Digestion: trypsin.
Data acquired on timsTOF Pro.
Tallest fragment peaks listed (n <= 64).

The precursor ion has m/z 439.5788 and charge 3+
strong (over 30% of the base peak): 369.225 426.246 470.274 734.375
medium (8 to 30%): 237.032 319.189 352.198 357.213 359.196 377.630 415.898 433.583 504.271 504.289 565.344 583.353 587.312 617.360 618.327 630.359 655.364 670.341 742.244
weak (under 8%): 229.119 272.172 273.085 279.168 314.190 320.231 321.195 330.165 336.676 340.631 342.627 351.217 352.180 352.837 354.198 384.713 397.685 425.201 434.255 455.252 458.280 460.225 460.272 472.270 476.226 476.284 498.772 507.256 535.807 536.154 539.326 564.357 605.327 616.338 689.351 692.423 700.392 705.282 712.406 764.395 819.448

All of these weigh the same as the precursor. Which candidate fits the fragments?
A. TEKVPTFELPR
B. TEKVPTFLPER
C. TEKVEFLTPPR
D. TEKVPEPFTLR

The peptide is TEKVEFLTPPR (C).

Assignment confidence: 99%
Fragment annotation: 229.119: VE internal, 272.172: y2, 351.217: y3-18, 352.198: y3-17, 357.213: EKV internal, 359.196: b3, 369.225: y3, 433.583: p-18^3+, 470.274: y4, 565.344: y5-18, 583.353: y5, 587.312: b5, 712.406: y6-18, 734.375: b6